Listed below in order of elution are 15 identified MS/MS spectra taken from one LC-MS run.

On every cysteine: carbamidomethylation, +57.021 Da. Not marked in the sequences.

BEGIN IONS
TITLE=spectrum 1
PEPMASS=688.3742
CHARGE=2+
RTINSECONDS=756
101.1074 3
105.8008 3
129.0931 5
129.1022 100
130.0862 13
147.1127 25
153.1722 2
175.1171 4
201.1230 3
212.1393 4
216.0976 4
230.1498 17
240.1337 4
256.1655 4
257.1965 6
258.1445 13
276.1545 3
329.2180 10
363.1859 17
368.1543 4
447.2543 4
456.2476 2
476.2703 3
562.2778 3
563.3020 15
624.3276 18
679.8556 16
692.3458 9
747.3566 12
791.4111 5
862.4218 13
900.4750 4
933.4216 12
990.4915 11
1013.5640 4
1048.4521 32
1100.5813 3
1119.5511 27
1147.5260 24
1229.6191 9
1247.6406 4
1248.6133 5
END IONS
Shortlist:
* KKEQAVESISEK: confident
Identified fragments:
147.1127 y1
276.1545 y2
363.1859 y3
476.2703 y4
563.3020 y5
692.3458 y6
791.4111 y7
1119.5511 y10
1247.6406 y11
624.3276 y11++
257.1965 b2
900.4750 b8
1013.5640 b9
1100.5813 b10
1229.6191 b11
129.1022 y1-H2O
130.0862 y1-NH3
258.1445 y2-H2O
101.1074 a1
679.8556 precursor-NH3++
201.1230 int. SI
Likely co-fragmented peptide: TKVDADANDQTAK (2+, m/z 688.84): b2 230.1498, b3 329.2180, y4 447.2543, y5 562.2778, y7 747.3566, y9 933.4216, y10 1048.4521, y11 1147.5260

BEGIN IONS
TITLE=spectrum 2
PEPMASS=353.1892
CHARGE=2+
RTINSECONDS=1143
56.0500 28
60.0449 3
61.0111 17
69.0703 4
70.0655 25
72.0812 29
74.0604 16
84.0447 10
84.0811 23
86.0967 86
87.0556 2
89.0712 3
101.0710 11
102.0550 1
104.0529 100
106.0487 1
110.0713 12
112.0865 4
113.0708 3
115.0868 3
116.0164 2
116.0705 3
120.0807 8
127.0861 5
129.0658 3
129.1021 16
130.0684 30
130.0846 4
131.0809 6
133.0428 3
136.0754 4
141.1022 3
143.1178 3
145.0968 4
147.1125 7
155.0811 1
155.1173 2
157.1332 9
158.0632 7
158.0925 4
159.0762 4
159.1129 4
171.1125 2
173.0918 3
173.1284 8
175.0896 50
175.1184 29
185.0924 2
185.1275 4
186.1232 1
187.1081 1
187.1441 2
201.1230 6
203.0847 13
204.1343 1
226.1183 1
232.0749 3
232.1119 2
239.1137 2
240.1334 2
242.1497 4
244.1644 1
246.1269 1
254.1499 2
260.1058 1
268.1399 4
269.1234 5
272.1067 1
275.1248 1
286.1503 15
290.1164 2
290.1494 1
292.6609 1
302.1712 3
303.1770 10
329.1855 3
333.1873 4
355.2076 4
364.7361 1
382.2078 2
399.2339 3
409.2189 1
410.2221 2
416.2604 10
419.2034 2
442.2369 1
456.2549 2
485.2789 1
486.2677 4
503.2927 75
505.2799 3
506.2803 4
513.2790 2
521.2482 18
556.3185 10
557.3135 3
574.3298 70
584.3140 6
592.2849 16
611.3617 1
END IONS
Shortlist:
* IAGMASR: probable
Identified fragments:
175.1184 y1
333.1873 y3
521.2482 y5
592.2849 y6
185.1275 b2
242.1497 b3
158.0925 y1-NH3
157.1332 a2
260.1058 int. AGM
272.1067 int. MAS-H2O
290.1164 int. MAS
60.0449 Imm-S
86.0967 Imm-L/I
104.0529 Imm-M
112.0865 Imm-R-NH3

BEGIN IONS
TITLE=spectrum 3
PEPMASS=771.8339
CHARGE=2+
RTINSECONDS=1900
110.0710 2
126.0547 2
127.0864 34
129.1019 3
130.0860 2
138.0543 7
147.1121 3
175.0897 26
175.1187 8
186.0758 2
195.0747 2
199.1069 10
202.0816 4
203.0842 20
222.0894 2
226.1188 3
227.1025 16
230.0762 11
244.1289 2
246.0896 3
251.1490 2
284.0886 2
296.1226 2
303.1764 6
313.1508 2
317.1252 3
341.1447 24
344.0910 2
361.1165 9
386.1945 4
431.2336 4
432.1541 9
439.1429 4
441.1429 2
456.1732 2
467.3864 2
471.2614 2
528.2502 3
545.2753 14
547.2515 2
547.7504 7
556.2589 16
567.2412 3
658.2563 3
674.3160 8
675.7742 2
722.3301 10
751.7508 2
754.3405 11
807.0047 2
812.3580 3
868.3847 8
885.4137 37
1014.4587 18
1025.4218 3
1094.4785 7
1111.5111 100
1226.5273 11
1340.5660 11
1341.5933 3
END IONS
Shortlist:
* AMNDPENPENQQR: confident
Identified fragments:
175.1187 y1
303.1764 y2
431.2336 y3
545.2753 y4
674.3160 y5
386.1945 y6++
885.4137 y7
1014.4587 y8
1111.5111 y9
556.2589 y9++
1226.5273 y10
1340.5660 y11
203.0842 b2
317.1252 b3
432.1541 b4
658.2563 b6
528.2502 y4-NH3
754.3405 y6-NH3
868.3847 y7-NH3
1094.4785 y9-NH3
547.2515 y9-H2O++
547.7504 y9-NH3++
175.0897 a2
199.1069 int. PE-CO
202.0816 int. ND-CO
227.1025 int. PE
230.0762 int. ND
246.0896 int. MN
341.1447 int. PEN
361.1165 int. MND
456.1732 int. NDPE
567.2412 int. PENPE

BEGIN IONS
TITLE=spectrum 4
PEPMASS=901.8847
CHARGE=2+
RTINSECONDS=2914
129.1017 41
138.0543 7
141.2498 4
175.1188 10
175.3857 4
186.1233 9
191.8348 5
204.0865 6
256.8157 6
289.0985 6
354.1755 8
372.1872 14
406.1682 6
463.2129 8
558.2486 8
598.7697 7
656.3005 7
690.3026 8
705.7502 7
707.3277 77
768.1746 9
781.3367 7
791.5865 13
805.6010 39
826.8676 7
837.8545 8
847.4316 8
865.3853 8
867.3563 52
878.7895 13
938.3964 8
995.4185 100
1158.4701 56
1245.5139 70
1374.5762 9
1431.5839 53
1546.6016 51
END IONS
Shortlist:
* AGKDGESYGACPFCQR: confident
Identified fragments:
175.1188 y1
463.2129 y3
707.3277 y5
867.3563 y6
938.3964 y7
995.4185 y8
1158.4701 y9
1245.5139 y10
1431.5839 y12
1546.6016 y13
837.8545 y14++
372.1872 b4
558.2486 b6
690.3026 y5-NH3
354.1755 b4-H2O
186.1233 int. GK
289.0985 int. CQ

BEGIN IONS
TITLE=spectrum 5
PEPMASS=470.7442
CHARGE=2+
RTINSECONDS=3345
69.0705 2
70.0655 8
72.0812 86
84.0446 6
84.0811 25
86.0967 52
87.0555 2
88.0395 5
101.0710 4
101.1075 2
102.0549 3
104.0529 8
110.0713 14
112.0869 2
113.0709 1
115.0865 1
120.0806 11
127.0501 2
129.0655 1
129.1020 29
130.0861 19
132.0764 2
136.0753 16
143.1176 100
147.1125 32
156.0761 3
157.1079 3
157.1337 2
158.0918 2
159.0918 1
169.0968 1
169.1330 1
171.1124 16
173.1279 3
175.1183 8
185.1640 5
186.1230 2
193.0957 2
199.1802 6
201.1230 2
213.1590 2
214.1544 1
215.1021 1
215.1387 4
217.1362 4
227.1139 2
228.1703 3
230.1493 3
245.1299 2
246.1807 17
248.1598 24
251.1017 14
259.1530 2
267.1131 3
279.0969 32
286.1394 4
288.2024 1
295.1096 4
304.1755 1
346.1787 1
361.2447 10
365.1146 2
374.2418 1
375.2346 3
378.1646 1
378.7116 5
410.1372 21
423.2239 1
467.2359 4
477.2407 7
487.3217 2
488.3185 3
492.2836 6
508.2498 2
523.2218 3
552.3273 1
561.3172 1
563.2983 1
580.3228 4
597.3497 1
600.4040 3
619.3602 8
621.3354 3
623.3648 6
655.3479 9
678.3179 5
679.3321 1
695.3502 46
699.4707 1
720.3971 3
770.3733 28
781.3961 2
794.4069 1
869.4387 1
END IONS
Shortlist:
* AVDYMITK: confident
Identified fragments:
147.1125 y1
248.1598 y2
361.2447 y3
492.2836 y4
655.3479 y5
770.3733 y6
869.4387 y7
171.1124 b2
286.1394 b3
129.1020 y1-H2O
130.0861 y1-NH3
230.1493 y2-H2O
143.1176 a2
215.1021 int. VD
215.1387 int. IT
217.1362 int. MI-CO
245.1299 int. MI
251.1017 int. DY-CO
267.1131 int. YM-CO
279.0969 int. DY
295.1096 int. YM
346.1787 int. MIT
378.1646 int. VDY
410.1372 int. DYM
523.2218 int. DYMI
72.0812 Imm-V
84.0811 Imm-K-NH3
86.0967 Imm-L/I
88.0395 Imm-D
101.1075 Imm-K
104.0529 Imm-M
136.0753 Imm-Y

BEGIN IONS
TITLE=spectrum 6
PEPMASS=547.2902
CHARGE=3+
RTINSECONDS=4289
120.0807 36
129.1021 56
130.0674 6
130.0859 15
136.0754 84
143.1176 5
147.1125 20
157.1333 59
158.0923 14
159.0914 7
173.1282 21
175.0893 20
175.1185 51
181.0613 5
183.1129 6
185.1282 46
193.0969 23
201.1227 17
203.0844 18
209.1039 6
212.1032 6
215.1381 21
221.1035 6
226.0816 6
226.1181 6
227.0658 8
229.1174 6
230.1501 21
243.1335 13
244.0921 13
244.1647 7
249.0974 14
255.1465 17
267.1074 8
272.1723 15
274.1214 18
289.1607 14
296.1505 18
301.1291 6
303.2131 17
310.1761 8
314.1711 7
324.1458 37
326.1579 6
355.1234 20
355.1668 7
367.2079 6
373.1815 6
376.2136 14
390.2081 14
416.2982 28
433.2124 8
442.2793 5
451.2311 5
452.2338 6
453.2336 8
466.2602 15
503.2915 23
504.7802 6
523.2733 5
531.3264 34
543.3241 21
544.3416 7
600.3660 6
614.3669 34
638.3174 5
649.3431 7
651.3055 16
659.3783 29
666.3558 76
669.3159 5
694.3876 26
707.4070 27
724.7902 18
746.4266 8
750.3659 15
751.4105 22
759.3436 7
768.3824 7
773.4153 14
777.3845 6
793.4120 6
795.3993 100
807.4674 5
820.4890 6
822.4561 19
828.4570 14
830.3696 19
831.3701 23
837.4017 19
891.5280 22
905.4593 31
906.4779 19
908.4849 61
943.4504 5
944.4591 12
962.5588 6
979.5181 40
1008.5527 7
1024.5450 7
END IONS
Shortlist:
* QDQFLSVAHATAVPR: confident
Identified fragments:
175.1185 y1
272.1723 y2
442.2793 y4
543.3241 y5
614.3669 y6
751.4105 y7
376.2136 y7++
822.4561 y8
1008.5527 y10
504.7802 y10++
466.2602 y13+++
244.0921 b2
158.0923 y1-NH3
255.1465 y2-NH3
367.2079 y7-H2O++
226.0816 b2-H2O
227.0658 b2-NH3
355.1234 b3-NH3
120.0807 Imm-F
Likely co-fragmented peptide: MAAIIQGVYK (2+, m/z 547.31): y1 147.1125, b2 203.0844, b3 274.1214, y2 310.1761, y6 707.4070, y7 820.4890, y8 891.5280, y9 962.5588

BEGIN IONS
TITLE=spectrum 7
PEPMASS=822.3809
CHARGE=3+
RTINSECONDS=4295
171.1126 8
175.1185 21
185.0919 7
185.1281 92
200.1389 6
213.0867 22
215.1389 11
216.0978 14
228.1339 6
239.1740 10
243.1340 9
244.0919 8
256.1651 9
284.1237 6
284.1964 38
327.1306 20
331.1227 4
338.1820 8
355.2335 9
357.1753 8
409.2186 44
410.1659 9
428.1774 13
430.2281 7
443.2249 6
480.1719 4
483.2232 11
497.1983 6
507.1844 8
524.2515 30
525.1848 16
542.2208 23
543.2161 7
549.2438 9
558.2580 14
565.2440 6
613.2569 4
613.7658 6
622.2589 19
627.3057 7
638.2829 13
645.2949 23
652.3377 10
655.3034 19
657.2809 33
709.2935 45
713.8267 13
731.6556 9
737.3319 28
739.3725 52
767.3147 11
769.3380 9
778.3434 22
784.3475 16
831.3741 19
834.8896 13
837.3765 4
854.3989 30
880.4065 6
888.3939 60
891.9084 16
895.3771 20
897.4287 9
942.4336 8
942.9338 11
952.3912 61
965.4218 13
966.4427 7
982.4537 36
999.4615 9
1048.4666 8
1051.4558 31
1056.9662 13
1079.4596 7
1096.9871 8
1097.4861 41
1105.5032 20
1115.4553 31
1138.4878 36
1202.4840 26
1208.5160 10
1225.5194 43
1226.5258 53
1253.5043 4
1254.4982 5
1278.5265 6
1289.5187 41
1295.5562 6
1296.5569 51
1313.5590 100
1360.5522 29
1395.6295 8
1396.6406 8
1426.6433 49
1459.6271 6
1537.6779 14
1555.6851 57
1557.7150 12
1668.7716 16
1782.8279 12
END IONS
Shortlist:
* AIAPDNTNIEISEDQDSKDAYR: probable
Identified fragments:
175.1185 y1
338.1820 y2
409.2186 y3
524.2515 y4
652.3377 y5
739.3725 y6
854.3989 y7
982.4537 y8
1097.4861 y9
549.2438 y9++
1226.5258 y10
613.7658 y10++
1313.5590 y11
657.2809 y11++
1426.6433 y12
713.8267 y12++
1555.6851 y13
778.3434 y13++
1668.7716 y14
834.8896 y14++
1782.8279 y15
891.9084 y15++
942.4336 y16++
999.4615 y17++
1056.9662 y18++
1105.5032 y19++
737.3319 y19+++
185.1281 b2
256.1651 b3
837.3765 y7-NH3
965.4218 y8-NH3
483.2232 y8-NH3++
1208.5160 y10-H2O
1295.5562 y11-H2O
1537.6779 y13-H2O
769.3380 y13-H2O++
1048.4666 y18-NH3++
1096.9871 y19-NH3++
185.0919 int. PD-CO
200.1389 int. NI-CO
213.0867 int. PD
215.1389 int. IE-CO
216.0978 int. NT
228.1339 int. NI
243.1340 int. IE
244.0919 int. DQ
284.1237 int. APD
327.1306 int. PDN
331.1227 int. DNT
357.1753 int. NIE
428.1774 int. PDNT
443.2249 int. NTNI
542.2208 int. PDNTN
655.3034 int. PDNTNI
942.9338 y16++ iso1

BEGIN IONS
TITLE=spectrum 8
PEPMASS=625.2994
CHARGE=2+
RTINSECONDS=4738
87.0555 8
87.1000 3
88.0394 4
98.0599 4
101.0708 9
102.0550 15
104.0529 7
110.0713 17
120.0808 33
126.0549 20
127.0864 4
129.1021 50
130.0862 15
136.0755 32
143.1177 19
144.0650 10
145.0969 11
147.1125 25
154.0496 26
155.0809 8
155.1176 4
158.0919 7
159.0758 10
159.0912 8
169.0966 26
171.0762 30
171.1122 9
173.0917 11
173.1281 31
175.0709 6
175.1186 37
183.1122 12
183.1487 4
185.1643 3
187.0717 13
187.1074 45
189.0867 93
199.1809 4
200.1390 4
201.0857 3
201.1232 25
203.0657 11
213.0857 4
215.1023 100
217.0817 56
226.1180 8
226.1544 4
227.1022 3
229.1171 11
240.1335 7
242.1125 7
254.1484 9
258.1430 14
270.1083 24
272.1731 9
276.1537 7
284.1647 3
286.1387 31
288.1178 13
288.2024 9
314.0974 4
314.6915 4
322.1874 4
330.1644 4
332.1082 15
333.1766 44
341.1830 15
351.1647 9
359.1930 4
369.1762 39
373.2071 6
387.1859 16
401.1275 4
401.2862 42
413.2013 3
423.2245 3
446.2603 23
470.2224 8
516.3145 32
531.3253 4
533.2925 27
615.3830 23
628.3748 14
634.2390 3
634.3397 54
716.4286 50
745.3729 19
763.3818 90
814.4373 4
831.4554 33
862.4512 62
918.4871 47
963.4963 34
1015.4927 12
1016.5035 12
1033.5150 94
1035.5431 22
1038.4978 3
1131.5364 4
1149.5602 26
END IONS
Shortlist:
* SEDSDTVDLLR: confident
Identified fragments:
175.1186 y1
288.2024 y2
401.2862 y3
516.3145 y4
615.3830 y5
716.4286 y6
831.4554 y7
918.4871 y8
1033.5150 y9
217.0817 b2
332.1082 b3
158.0919 y1-NH3
314.0974 b3-H2O
401.1275 b4-H2O
189.0867 a2
88.0394 Imm-D
102.0550 Imm-E
Likely co-fragmented peptide: VDATVETSLGEK (2+, m/z 624.82): y1 147.1125, b2 215.1023, y2 276.1537, b3 286.1387, y3 333.1766, b4 387.1859, y4 446.2603, y5 533.2925, y6 634.3397, y7 763.3818, y8 862.4512, y9 963.4963, y11 1149.5602

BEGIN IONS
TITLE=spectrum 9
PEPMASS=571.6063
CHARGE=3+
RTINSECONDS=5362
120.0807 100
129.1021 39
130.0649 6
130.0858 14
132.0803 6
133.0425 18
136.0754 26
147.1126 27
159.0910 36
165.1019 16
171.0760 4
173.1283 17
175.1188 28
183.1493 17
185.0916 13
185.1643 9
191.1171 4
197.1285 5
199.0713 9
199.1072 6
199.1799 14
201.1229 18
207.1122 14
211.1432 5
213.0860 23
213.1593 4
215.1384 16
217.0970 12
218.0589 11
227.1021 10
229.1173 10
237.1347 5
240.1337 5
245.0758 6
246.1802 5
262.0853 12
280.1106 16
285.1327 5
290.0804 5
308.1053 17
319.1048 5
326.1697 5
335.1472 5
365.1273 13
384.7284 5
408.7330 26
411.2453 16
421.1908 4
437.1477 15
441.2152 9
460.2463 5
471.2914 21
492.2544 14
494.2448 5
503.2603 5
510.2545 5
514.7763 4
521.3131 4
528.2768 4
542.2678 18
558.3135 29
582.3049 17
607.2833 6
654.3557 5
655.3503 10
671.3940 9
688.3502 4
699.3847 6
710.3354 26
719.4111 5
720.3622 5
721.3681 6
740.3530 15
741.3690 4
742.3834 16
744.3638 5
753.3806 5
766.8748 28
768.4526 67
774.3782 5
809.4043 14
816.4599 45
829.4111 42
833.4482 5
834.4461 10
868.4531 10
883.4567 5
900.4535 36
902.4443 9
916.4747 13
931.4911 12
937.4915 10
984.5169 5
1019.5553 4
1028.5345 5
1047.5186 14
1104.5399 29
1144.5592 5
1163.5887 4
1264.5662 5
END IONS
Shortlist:
* FSLTCGFASSLTHER: confident
Identified fragments:
175.1188 y1
441.2152 y3
542.2678 y4
655.3503 y5
742.3834 y6
829.4111 y7
900.4535 y8
1047.5186 y9
1104.5399 y10
1264.5662 y11
217.0970 b2-H2O
207.1122 a2
319.1048 int. TCG
365.1273 int. CGF
120.0807 Imm-F
133.0425 Imm-C(cam)

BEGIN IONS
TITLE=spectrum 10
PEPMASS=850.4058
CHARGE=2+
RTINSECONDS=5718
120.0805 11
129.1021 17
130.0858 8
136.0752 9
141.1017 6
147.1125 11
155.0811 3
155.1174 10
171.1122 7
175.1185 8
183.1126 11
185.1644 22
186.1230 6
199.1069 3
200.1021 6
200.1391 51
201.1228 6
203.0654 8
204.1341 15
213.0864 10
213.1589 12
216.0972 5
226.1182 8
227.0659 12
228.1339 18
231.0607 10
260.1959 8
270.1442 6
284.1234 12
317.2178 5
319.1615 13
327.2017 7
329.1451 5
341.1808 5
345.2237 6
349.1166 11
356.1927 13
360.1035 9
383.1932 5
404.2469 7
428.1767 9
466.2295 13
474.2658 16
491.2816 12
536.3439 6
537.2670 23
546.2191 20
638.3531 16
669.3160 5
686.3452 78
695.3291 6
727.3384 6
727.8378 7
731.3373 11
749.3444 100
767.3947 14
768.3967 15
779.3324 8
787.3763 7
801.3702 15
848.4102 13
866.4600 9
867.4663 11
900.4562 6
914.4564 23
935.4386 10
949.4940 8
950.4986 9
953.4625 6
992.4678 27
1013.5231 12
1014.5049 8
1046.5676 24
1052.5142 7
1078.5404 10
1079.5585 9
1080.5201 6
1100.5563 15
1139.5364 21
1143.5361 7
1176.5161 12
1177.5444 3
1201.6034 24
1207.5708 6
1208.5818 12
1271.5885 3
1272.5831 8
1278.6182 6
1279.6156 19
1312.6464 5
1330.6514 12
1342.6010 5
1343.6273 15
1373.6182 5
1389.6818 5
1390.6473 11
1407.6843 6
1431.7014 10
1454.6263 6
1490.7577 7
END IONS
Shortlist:
* VINSM(ox)FGSVPDAFDGK: confident
Identified fragments:
147.1125 y1
204.1341 y2
319.1615 y3
466.2295 y4
537.2670 y5
749.3444 y7
848.4102 y8
935.4386 y9
992.4678 y10
1139.5364 y11
1373.6182 y13
213.1589 b2
327.2017 b3
129.1021 y1-H2O
130.0858 y1-NH3
186.1230 y2-H2O
731.3373 y7-H2O
185.1644 a2
284.1234 int. PDA
341.1808 int. GSVP
349.1166 int. NSM(ox)
383.1932 int. VPDA
546.2191 int. PDAFD
120.0805 Imm-F
Likely co-fragmented peptide: NIQAEEM(ox)VEFSSGLK (2+, m/z 849.41): b2 228.1339, y2 260.1959, y3 317.2178, b3 356.1927, y4 404.2469, y5 491.2816, y6 638.3531, y7 767.3947, y8 866.4600, y11 1271.5885

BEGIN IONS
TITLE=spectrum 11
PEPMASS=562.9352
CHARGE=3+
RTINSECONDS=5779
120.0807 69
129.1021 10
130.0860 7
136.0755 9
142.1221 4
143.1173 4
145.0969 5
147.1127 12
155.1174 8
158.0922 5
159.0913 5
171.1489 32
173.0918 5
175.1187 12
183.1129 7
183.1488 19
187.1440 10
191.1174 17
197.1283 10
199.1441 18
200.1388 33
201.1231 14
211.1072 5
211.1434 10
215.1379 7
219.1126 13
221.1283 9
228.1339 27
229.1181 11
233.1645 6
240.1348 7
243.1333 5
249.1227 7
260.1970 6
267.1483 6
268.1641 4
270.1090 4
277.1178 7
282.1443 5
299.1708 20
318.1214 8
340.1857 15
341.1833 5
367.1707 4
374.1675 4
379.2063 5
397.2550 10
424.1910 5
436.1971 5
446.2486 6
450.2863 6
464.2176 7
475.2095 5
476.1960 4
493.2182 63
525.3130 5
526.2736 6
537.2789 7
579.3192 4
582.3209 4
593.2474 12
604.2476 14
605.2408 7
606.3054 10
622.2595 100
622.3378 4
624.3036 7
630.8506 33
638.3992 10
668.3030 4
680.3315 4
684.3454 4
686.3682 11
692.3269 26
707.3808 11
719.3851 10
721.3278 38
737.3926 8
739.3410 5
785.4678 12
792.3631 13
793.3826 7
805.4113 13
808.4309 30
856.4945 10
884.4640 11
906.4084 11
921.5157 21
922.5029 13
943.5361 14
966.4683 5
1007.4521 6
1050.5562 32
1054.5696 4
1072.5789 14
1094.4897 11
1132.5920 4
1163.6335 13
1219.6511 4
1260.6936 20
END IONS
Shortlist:
* NLAFFSTNAVEGTCR: confident
Identified fragments:
175.1187 y1
436.1971 y3
493.2182 y4
622.2595 y5
721.3278 y6
792.3631 y7
906.4084 y8
1007.4521 y9
1094.4897 y10
228.1339 b2
299.1708 b3
966.4683 b9
158.0922 y1-NH3
318.1214 y2-NH3
475.2095 y4-H2O
476.1960 y4-NH3
604.2476 y5-H2O
211.1072 b2-NH3
282.1443 b3-NH3
200.1388 a2
374.1675 int. STNA
120.0807 Imm-F

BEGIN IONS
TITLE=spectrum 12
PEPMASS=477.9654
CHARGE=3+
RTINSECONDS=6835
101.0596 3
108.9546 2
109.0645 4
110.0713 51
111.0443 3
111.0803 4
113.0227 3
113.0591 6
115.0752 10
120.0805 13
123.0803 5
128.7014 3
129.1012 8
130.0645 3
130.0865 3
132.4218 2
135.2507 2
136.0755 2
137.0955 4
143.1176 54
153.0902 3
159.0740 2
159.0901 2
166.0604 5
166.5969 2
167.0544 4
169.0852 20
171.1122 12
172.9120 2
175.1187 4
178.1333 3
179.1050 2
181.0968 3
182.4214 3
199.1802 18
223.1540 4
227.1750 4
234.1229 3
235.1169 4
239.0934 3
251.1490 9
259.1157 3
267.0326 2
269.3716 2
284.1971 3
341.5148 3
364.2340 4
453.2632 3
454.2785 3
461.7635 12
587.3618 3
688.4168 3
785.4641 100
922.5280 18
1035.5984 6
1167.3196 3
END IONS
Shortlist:
* GLLLIHPTLWLR: confident
Identified fragments:
175.1187 y1
587.3618 y4
688.4168 y5
785.4641 y6
922.5280 y7
461.7635 y7++
1035.5984 y8
171.1122 b2
284.1971 b3
143.1176 a2
199.1802 int. LL-CO
223.1540 int. IH-CO
227.1750 int. LL
235.1169 int. HP
251.1490 int. IH
364.2340 int. LIH
110.0713 Imm-H
159.0901 Imm-W

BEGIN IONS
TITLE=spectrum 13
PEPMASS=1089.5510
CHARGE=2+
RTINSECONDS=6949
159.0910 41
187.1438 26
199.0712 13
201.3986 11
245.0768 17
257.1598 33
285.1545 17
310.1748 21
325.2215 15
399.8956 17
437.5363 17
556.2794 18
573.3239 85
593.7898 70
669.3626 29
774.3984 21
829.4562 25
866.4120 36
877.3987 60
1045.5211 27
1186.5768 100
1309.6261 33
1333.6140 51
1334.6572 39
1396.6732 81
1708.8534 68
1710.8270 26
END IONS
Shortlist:
* AGGVIEAAISYTGDVSNPSLEK: probable
Identified fragments:
573.3239 y5
774.3984 y7
1045.5211 y10
1309.6261 y12
1396.6732 y13
285.1545 b4
669.3626 b8
257.1598 a4

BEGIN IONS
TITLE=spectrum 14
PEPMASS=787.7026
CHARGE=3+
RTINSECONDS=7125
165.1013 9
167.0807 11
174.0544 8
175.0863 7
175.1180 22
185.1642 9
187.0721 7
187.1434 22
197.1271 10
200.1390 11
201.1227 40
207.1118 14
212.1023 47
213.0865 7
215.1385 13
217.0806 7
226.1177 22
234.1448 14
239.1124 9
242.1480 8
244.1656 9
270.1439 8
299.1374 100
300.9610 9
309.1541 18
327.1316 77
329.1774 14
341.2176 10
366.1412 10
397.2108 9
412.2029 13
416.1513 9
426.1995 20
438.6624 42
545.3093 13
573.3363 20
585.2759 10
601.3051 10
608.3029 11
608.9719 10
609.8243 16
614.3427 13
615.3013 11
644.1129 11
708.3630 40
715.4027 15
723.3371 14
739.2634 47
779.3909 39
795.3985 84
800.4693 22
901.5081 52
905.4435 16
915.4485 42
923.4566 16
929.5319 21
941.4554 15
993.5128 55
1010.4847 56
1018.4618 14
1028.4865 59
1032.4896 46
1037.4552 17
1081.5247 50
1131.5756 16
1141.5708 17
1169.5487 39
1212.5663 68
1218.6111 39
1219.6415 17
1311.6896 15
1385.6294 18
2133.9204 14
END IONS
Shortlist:
* LGTDESTFNAIMASQSYEQLR: probable
Identified fragments:
175.1180 y1
545.3093 y4
708.3630 y5
795.3985 y6
923.4566 y7
1010.4847 y8
1081.5247 y9
1212.5663 y10
905.4435 y7-H2O
244.1656 a3

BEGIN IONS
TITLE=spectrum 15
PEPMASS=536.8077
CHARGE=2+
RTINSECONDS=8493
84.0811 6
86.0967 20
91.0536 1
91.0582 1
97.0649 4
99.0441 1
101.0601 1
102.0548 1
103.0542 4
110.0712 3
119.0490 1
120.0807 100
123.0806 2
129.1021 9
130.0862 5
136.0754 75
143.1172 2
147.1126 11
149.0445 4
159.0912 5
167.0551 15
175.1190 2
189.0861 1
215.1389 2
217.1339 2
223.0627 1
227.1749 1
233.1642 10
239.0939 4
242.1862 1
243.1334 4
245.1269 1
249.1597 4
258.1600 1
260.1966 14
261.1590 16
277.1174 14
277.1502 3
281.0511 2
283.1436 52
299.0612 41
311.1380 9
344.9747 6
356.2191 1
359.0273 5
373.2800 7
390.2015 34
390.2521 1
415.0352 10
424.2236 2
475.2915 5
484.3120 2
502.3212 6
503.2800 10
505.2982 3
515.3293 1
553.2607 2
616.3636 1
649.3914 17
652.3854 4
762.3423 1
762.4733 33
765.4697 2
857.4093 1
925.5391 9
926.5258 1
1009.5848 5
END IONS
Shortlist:
* FYLFELLK: confident
Identified fragments:
147.1126 y1
260.1966 y2
373.2800 y3
502.3212 y4
649.3914 y5
762.4733 y6
925.5391 y7
311.1380 b2
424.2236 b3
129.1021 y1-H2O
130.0862 y1-NH3
242.1862 y2-H2O
484.3120 y4-H2O
283.1436 a2
215.1389 int. EL-CO
227.1749 int. LL
233.1642 int. LF-CO
243.1334 int. EL
261.1590 int. LF
277.1174 int. FE
356.2191 int. ELL
390.2015 int. LFE
553.2607 int. YLFE
84.0811 Imm-K-NH3
86.0967 Imm-L/I
102.0548 Imm-E
120.0807 Imm-F
136.0754 Imm-Y

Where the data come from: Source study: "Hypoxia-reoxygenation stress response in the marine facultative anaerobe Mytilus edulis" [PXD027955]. Biological source: Mytilus edulis. Experimental condition: material: digestive gland mitochondria; extract: phosphoprotein enrichment; treatment: hypoxia-reoxygenation (10 min anoxia, 15 min reoxygenation). Protease for the digest: trypsin. Instrument | Q Exactive.